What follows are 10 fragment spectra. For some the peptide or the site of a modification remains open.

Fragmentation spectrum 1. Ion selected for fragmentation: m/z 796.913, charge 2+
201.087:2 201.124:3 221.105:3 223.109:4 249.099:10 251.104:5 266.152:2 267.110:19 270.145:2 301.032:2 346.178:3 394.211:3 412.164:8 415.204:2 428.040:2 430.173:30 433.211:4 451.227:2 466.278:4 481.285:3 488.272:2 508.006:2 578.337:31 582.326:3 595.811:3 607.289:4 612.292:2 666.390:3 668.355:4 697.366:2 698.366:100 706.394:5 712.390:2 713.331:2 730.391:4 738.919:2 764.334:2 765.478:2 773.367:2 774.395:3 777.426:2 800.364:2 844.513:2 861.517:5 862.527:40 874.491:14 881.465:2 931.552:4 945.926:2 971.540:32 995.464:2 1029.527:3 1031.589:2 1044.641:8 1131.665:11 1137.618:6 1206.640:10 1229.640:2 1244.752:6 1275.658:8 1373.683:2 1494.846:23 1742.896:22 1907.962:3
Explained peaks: 765.478 y6, 862.527 y7 +P, 1029.527 y8 +S[+79.9663], 1229.640 y10 +SL, 251.104 b2 +YS, 844.513 y7-H2O, 931.552 y8-H3PO4, 466.278 y8-H3PO4++, 1044.641 y9-H3PO4, 1131.665 y10-H3PO4, 1244.752 y11-H3PO4, 666.390 y12-H3PO4++, 346.178 b3-H2O, 433.211 b4-H2O, 713.331 b12-NH3++, 223.109 a2
Possible peptides: {"YSISLS[+79.9663]PPEQQK[+4.0251]K[+4.0251]": 0.99}
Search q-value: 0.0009; Protein: Arf-GAP with coiled-coil, ANK repeat and PH domain-containing protein 2 (ACAP2, Q15057); Taxon: Homo sapiens; Measured neutral mass: 1591.811 Da

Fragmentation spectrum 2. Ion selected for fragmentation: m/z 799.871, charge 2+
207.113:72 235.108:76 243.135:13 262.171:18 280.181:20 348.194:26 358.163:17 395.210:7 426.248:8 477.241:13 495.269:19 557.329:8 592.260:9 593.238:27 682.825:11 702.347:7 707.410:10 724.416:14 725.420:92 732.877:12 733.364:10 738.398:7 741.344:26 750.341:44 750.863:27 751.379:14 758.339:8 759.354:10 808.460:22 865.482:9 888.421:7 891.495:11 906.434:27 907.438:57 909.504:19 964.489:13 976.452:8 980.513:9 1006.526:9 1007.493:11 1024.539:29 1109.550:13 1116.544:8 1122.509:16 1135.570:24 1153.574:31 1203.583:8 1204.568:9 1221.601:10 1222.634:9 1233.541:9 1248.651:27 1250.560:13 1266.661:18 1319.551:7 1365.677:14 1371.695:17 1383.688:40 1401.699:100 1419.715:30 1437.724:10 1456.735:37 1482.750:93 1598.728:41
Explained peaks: 280.181 y2 +EK[+4.0251], 395.210 y3 +D, 557.329 y4 +R[+6.0201], 725.420 y6 +PA, 906.434 y7 +T[+79.9663], 1007.493 y8 +T, 1122.509 y9 +D, 682.825 y11++ +LE, 235.108 b2 +SF, 348.194 b3 +L, 477.241 b4 +E, 592.260 b5 +D, 1319.551 b11, 262.171 y2-H2O, 707.410 y6-H2O, 808.460 y7-H3PO4, 888.421 y7-H2O, 909.504 y8-H3PO4, 1024.539 y9-H3PO4, 1153.574 y10-H3PO4, 1233.541 y10-H2O, 1266.661 y11-H3PO4, 1221.601 b11-H3PO4, 207.113 a2, 358.163 internal LED
Possible peptides: {"SFLEDTT[+79.9663]PAR[+6.0201]DEK[+4.0251]": 0.99}
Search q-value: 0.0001; Protein: Rab-like protein 6 (RABL6, Q3YEC7); Taxon: Homo sapiens; Measured neutral mass: 1597.727 Da

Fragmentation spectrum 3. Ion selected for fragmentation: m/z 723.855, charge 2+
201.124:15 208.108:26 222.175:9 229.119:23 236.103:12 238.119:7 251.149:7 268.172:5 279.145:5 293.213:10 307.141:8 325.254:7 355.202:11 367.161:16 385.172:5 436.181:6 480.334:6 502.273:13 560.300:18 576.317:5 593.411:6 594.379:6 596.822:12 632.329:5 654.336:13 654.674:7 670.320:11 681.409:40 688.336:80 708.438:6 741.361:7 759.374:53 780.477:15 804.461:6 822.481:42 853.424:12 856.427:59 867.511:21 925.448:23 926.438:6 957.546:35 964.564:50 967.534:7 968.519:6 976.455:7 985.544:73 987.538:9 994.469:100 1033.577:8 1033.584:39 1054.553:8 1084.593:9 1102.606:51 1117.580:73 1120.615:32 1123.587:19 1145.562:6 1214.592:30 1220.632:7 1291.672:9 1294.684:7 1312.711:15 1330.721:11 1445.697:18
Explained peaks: 222.175 y2 +AK[+4.0251], 293.213 y3 +A, 594.379 y6 +STL, 681.409 y7 +S, 780.477 y8 +V, 867.511 y9 +S, 964.564 y10 +P, 229.119 b2 +LD, 1033.584 y11-H3PO4, 1120.615 y12-H3PO4, 385.172 b4-H3PO4, 201.124 a2
Possible peptides: {"LDSS[+79.9663]PSVSSTLAAK[+4.0251]": 0.80, "LDS[+79.9663]SPSVSSTLAAK[+4.0251]": 0.15}
Protein: Treacle protein (TCOF1, Q13428); Taxon: Homo sapiens; Measured neutral mass: 1445.695 Da

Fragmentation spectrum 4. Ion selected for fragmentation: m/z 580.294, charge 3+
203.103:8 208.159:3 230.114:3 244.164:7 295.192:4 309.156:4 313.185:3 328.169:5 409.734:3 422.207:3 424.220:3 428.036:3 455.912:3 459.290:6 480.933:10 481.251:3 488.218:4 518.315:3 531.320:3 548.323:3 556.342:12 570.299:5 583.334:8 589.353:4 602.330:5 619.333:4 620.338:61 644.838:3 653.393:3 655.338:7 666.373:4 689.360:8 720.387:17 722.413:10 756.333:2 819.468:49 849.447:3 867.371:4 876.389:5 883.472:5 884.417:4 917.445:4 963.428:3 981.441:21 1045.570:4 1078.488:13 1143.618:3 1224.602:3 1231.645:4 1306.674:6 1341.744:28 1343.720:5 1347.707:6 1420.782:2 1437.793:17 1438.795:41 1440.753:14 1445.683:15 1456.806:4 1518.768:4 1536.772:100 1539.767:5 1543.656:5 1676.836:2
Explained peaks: 208.159 y2 +GK[+4.0251], 295.192 y3 +S, 620.338 y6 +PPM, 981.441 y9 +PPS[+79.9663], 1536.772 y14, 203.103 b2 +TT, 602.330 y6-H2O, 689.360 y7-H3PO4, 883.472 y9-H3PO4, 963.428 y9-H2O, 1224.602 y11-NH3, 1341.744 y13-H3PO4, 1438.795 y14-H3PO4, 1518.768 y14-H2O, 230.114 internal TQ, 424.220 internal PPTQ, 459.290 internal PTQK[+4.0251], 556.342 internal PPTQK[+4.0251], 653.393 internal PPTQK[+4.0251]P
Possible peptides: {"TTPPTQK[+4.0251]PPS[+79.9663]PPMSGK[+4.0251]": 0.90}
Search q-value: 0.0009; Protein: Abl interactor 2 (ABI2, Q9NYB9); Taxon: Homo sapiens; Measured neutral mass: 1737.860 Da

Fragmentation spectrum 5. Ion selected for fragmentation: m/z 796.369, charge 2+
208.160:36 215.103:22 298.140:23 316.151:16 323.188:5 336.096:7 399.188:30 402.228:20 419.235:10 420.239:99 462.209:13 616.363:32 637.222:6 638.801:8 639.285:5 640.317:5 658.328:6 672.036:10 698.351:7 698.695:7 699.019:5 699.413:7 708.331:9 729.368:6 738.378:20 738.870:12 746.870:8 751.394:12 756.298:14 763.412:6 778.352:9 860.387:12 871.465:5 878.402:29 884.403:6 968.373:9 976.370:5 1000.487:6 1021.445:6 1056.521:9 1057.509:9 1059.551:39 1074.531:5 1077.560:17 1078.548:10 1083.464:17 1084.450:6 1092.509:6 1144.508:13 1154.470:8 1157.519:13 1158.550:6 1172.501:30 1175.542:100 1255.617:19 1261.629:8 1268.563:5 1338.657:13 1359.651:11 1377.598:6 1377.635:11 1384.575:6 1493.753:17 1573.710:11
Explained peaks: 208.160 y2 +GK[+4.0251], 323.188 y3 +D, 420.239 y4 +P, 616.363 y6 +PV, 884.403 y8 +S[+79.9663]T, 1175.542 y11 +PGH, 638.801 y12++ +T, 1377.635 y13 +T, 215.103 b2 +DV, 316.151 b3 +T, 708.331 b7, 976.370 b9 +S[+79.9663]T, 1172.501 b11 +PV, 1384.575 b13 +PD, 402.228 y4-H2O, 1077.560 y11-H3PO4, 1157.519 y11-H2O, 298.140 b3-H2O, 399.188 b4-H2O, 878.402 b9-H3PO4, 1074.531 b11-H3PO4, 1144.508 a11
Possible peptides: {"DVTTPGHS[+79.9663]TPVPDGK[+4.0251]": 0.90, "DVTTPGHST[+79.9663]PVPDGK[+4.0251]": 0.05}
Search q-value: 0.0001; Protein: Mediator of RNA polymerase II transcription subunit 13-like (MED13L, Q71F56); Taxon: Homo sapiens; Measured neutral mass: 1590.723 Da

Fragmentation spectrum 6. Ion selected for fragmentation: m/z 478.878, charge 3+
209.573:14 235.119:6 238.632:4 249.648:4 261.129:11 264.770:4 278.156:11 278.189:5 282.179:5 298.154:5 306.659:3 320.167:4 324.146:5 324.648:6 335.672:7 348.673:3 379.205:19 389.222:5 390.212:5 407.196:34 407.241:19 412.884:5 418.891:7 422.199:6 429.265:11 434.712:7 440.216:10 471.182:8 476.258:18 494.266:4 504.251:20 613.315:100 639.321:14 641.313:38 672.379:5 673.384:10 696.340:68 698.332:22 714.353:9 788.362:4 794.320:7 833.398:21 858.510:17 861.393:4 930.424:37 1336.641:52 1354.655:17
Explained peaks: 407.241 y3 +PER[+6.0201], 794.320 y6 +GYS[+79.9663], 278.156 b2 +DR[+6.0201], 407.196 b3 +E, 504.251 b4 +P, 641.313 b5 +H, 698.332 b6 +G, 861.393 b7 +Y, 389.222 y3-H2O, 390.212 y3-NH3, 476.258 y4-H3PO4, 238.632 y4-H3PO4++, 639.321 y5-H3PO4, 320.167 y5-H3PO4++, 696.340 y6-H3PO4, 348.673 y6-H3PO4++, 833.398 y7-H3PO4, 261.129 b2-NH3, 422.199 b7-H2O++, 930.424 b8-H3PO4, 379.205 a3, 613.315 a5, 235.119 internal PH
Possible peptides: {"DR[+6.0201]EPHGYS[+79.9663]PER[+6.0201]": 0.99}
Protein: Fibrosin-1-like protein (FBRSL1, Q9HCM7); Taxon: Homo sapiens; Measured neutral mass: 1433.612 Da

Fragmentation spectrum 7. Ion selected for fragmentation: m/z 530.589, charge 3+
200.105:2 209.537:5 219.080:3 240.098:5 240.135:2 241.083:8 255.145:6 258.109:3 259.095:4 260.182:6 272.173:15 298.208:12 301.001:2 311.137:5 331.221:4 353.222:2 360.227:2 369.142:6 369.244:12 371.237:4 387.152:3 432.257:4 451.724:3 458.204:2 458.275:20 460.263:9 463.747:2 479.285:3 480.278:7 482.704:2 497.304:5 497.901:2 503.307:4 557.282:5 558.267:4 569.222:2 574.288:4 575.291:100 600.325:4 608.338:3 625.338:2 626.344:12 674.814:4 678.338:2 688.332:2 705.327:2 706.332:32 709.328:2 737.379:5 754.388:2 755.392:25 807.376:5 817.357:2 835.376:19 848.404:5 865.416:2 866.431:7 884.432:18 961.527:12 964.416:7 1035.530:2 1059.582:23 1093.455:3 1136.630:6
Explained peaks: 298.208 y2 +FK[+4.0251], 369.244 y3 +A, 497.304 y4 +Q, 626.344 y5 +E, 755.392 y6 +E, 884.432 y7 +E, 260.182 b2 +R[+6.0201]P, 331.221 b3 +A, 460.263 b4 +E, 575.291 b5 +D, 706.332 b6 +M, 835.376 b7 +E, 964.416 b8 +E, 1093.455 b9 +E, 480.278 y4-NH3, 608.338 y5-H2O, 737.379 y6-H2O, 866.431 y7-H2O, 557.282 b5-H2O, 558.267 b5-NH3, 817.357 b7-H2O, 678.338 a6, 807.376 a7, 200.105 internal QA, 240.098 internal EQ-H2O, 241.083 internal EE-H2O, 258.109 internal EQ, 259.095 internal EE, 369.142 internal EEQ-H2O, 387.152 internal EEQ
Possible peptides: {"R[+6.0201]PAEDMEEEQAFK[+4.0251]": 0.99}
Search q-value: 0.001; Protein: Heterogeneous nuclear ribonucleoprotein K (HNRNPK, P61978); Taxon: Homo sapiens; Measured neutral mass: 1588.745 Da

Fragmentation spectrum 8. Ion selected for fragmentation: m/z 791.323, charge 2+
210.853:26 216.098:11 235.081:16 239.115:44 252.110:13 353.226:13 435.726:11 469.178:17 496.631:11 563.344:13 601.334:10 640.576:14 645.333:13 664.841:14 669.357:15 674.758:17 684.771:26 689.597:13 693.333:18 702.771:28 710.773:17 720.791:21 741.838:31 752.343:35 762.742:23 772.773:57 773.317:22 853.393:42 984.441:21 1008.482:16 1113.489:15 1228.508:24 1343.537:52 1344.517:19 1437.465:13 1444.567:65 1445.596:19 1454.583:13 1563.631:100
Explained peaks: 353.226 y3 +ATR[+6.0201], 752.343 y6 +GY[+79.9663]V, 853.393 y7 +T, 984.441 y8 +M, 1113.489 y9 +E, 1228.508 y10 +D, 1343.537 y11 +D, 1444.567 y12 +T, 239.115 b2 +HT, 469.178 b4 +DD
Possible peptides: {"HTDDEMTGY[+79.9663]VATR[+6.0201]": 0.99}
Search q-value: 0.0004; Protein: Mitogen-activated protein kinase 14 (MAPK14, Q16539); Taxon: Homo sapiens; Measured neutral mass: 1580.631 Da

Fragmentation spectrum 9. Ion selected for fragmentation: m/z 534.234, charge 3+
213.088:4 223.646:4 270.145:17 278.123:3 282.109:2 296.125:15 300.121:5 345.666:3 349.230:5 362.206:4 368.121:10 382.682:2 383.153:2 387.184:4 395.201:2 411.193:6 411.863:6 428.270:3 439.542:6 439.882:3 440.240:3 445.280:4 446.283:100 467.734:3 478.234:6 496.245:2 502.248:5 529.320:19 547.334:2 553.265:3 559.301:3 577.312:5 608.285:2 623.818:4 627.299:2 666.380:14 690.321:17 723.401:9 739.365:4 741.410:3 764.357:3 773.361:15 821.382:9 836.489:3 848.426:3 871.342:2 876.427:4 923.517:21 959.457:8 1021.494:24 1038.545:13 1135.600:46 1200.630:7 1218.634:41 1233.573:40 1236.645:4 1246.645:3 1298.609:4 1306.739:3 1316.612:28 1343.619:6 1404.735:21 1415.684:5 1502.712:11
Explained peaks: 349.230 y3 +PAR[+6.0201], 446.283 y4 +P, 223.646 y4++, 627.299 y5 +T[+79.9663], 764.357 y6 +H, 382.682 y6++, 821.382 y7 +G, 411.193 y7++, 467.734 y8++ +L, 1021.494 y9 +S, 1233.573 y11 +PD, 411.863 y11+++, 368.121 b3 +S[+79.9663]VT, 428.270 y4-H2O, 529.320 y5-H3PO4, 666.380 y6-H3PO4, 723.401 y7-H3PO4, 362.206 y7-H3PO4++, 836.489 y8-H3PO4, 923.517 y9-H3PO4, 502.248 y9-H2O++, 1038.545 y10-H3PO4, 1135.600 y11-H3PO4, 608.285 y11-H2O++, 1236.645 y12-H3PO4, 1316.612 y12-H2O, 1415.684 y13-H2O, 270.145 b3-H3PO4, 739.365 b8-H3PO4, 876.427 b9-H3PO4, 213.088 internal PD, 282.109 internal PDS-H2O, 300.121 internal PDS
Possible peptides: {"S[+79.9663]VTPDSLGHT[+79.9663]PPAR[+6.0201]": 0.80, "SVT[+79.9663]PDSLGHT[+79.9663]PPAR[+6.0201]": 0.20}
Protein: Insulin receptor substrate 1 (IRS1, P35568); Taxon: Homo sapiens; Measured neutral mass: 1599.680 Da

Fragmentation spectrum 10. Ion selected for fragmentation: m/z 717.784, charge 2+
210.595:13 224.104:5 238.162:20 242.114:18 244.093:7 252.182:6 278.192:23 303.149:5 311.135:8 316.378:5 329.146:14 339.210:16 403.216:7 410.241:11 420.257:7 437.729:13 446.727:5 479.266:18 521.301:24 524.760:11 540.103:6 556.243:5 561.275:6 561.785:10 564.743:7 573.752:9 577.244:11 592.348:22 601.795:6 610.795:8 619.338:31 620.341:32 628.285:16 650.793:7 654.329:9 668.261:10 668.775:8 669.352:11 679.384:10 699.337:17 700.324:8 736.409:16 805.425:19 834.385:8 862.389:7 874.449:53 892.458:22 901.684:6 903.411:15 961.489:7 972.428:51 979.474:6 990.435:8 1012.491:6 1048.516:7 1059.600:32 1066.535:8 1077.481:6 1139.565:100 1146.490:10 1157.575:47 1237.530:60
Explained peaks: 238.162 y2 +GR[+6.0201], 339.210 y3 +T, 577.244 y5 +S[+79.9663]A, 834.385 y8 +GSL, 479.266 y5-H3PO4, 592.348 y6-H3PO4, 679.384 y7-H3PO4, 736.409 y8-H3PO4, 903.411 y9-H3PO4, 990.435 y10-H3PO4, 1077.481 y11-H3PO4, 242.114 b3-H2O, 329.146 b4-H2O
Possible peptides: {"ATSSSS[+79.9663]GSLS[+79.9663]ATGR[+6.0201]": 0.85, "ATSSS[+79.9663]SGSLS[+79.9663]ATGR[+6.0201]": 0.05}
Protein: Lamin-B2 (LMNB2, Q03252); Taxon: Homo sapiens; Measured neutral mass: 1433.553 Da

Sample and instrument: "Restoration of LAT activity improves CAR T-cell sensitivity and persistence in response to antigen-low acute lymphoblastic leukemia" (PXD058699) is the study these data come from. The sample analysed here came from Homo sapiens. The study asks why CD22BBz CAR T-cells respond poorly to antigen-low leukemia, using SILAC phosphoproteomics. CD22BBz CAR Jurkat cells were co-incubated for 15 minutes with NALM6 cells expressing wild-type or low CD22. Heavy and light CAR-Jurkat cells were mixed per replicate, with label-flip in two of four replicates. The proteins were cleaved with trypsin. Recorded on Q Exactive HF-X. Where isotope peaks gave a fragment's charge, it was converted to its singly charged m/z.